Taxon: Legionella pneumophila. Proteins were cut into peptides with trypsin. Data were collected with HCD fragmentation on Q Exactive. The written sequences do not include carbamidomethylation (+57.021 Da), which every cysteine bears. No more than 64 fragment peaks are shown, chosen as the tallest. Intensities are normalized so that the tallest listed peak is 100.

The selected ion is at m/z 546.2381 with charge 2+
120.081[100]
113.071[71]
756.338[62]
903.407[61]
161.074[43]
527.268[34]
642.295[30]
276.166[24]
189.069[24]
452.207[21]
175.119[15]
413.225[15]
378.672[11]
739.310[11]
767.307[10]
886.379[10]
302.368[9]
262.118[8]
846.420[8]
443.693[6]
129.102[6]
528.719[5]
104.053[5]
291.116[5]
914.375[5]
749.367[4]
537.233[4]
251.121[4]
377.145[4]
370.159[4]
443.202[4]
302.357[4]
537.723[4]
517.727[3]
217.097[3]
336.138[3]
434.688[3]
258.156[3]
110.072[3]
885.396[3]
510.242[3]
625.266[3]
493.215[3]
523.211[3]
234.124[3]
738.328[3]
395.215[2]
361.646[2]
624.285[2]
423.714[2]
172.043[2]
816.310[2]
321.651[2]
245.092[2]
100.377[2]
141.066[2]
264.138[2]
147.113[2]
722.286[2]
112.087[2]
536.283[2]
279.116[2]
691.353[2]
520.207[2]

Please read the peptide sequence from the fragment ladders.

Precursor at m/z 546.2381 and 2+, hence neutral mass 1090.462 Da.

y series, read from the C-terminus, beginning at water plus a proton (19.018):
y1 175.119: +156.101 = R
y2 276.166: +101.047 = T
y3 413.225: +137.059 = H
y4 527.268: +114.043 = N
y5 642.295: +115.027 = D
y6 756.338: +114.043 = N
y7 903.407: +147.069 = F
What is left from the last y ion to MH+: 188.06 = a gap (could be G + M, or S + T, in either order)

b fragments, read from the N-terminus, starting with one proton (1.007):
b2 189.069: +188.062 = a gap (could be G + M, or S + T, in either order)
b3 336.138: +147.069 = F
b(n) 816.310: +480.172 = a gap, not read here
Taking water and the last b ion from MH+ leaves 257.15 = a gap (could be E + K, or R + T, in either order)

From these steps alone: [188.062]FNDNHTR.

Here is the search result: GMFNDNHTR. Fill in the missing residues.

188.062 = GM (calculated 188.062)
Its calculated mass is 1090.461 Da, and the precursor gives 1090.462.

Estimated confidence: 99%
Interpreted peaks:
- 175.119: y1
- 276.166: y2
- 413.225: y3
- 527.268: y4
- 264.138: y4^2
- 642.295: y5
- 321.651: y5^2
- 756.338: y6
- 378.672: y6^2
- 903.407: y7
- 452.207: y7^2
- 517.727: y8^2
- 189.069: b2
- 336.138: b3
- 816.310: b7
- 258.156: y2-18
- 395.215: y3-18
- 510.242: y4-17
- 624.285: y5-18
- 625.266: y5-17
- 738.328: y6-18
- 739.310: y6-17
- 370.159: y6-17^2
- 885.396: y7-18
- 886.379: y7-17
- 443.202: y7-18^2
- 443.693: y7-17^2
- 161.074: a2
- 537.233: precursor-18^2
- 537.723: precursor-17^2
- 234.124: int FN-28
- 251.121: int MF-28
- 262.118: int FN
- 279.116: int MF
- 377.145: int FND
- 104.053: M immonium
- 110.072: H immonium
- 112.087: R-17 immonium
- 120.081: F immonium